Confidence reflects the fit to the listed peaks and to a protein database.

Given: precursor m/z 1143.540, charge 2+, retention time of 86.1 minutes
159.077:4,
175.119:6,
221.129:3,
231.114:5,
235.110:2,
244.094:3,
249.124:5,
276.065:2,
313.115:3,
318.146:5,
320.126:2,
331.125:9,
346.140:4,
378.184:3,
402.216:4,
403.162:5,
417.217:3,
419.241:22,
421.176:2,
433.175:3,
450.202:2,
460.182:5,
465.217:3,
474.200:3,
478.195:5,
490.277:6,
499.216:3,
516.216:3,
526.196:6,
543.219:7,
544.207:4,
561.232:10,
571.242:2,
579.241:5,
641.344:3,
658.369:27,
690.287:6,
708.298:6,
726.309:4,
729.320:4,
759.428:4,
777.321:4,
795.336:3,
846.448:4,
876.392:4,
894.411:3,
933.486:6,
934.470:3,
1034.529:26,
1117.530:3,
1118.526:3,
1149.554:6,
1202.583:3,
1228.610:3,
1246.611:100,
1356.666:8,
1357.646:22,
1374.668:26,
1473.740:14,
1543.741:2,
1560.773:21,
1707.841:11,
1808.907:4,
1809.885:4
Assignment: SAGDFTFSVQPDTSSTPAAPFR
Confidence: 0.99
Modifications: none
Elemental formula: C101H148N26O35
Cleavages seen: 16 of 21
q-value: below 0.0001
Organism: Toxoplasma gondii
Fragment ions:
- 175.119: y1
- 419.241: y3
- 490.277: y4
- 658.369: y6
- 846.448: y8
- 933.486: y9
- 1034.529: y10
- 1149.554: y11
- 1246.611: y12
- 1374.668: y13
- 1473.740: y14
- 1560.773: y15
- 1707.841: y16
- 159.077: b2
- 331.125: b4
- 478.195: b5
- 579.241: b6
- 726.309: b7
- 402.216: y3-NH3
- 641.344: y6-NH3
- 1228.610: y12-H2O
- 1356.666: y13-H2O
- 1357.646: y13-NH3
- 1543.741: y15-NH3
- 313.115: b4-H2O
- 460.182: b5-H2O
- 561.232: b6-H2O
- 708.298: b7-H2O
- 795.336: b8-H2O
- 450.202: a5
- 221.129: int. FT-CO
- 231.114: int. FT-H2O
- 235.110: int. FS
- 244.094: int. AGD
- 249.124: int. FT
- 320.126: int. GDF
- 421.176: int. GDFT

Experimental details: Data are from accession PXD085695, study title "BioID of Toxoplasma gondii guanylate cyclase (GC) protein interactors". Organism(s): Toxoplasma gondii RH. Conditions of this sample: strain: RH; material: tachyzoites (purified from human foreskin fibroblasts); treatment: biotin 160 µM; time: 18 h; medium: D10 medium on human foreskin fibroblasts; extract: streptavidin pull-down of biotinylated proteins, on-bead trypsin digest. Proteins were cut into peptides with trypsin. The mass spectrometer used for acquisition was Q Exactive.